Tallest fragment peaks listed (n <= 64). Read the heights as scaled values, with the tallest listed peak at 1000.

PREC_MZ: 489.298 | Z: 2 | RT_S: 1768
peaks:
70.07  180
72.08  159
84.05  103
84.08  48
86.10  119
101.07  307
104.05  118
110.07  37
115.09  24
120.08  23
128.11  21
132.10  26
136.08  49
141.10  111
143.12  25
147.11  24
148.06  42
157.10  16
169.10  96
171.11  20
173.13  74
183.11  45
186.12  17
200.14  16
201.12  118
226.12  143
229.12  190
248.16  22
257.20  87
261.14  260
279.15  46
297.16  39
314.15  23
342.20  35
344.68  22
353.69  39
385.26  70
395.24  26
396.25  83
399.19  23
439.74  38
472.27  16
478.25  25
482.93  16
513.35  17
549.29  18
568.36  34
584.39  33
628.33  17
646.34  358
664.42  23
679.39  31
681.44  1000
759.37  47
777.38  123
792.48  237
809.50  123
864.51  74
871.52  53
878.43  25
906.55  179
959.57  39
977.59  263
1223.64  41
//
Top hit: APQPAKPRL
Conf.: almost certain, 99%
Modified residues: none | Intensity explained: 52% | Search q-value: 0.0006 | Stretches of unproven order: P7-R8
What each peak is:
y1 +L	132.10
y3 +PR	385.26
y4 +K	513.35
y5 +A	584.39
y6 +P	681.44
y7 +Q	809.50
y8 +P	906.55
b2 +AP	169.10
b3 +Q	297.16
y6-NH3	664.42
y7-NH3	792.48
b3-H2O	279.15
a2	141.10
precursor	977.59
immonium P	70.07
immonium Q-NH3	84.05
immonium K-NH3	84.08
immonium L/I	86.10
immonium Q	101.07
Likely co-fragmented peptide: VTMPATETK (2+, m/z 489.25): y1 147.11, b2 201.12, y2 248.16, y4 478.25, y5 549.29, y6 646.34, y7 777.38, y8 878.43

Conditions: Sampled organism(s): Homo sapiens. Which protease was used? None; the peptides were measured undigested. The mass spectrometer was Q Exactive HF.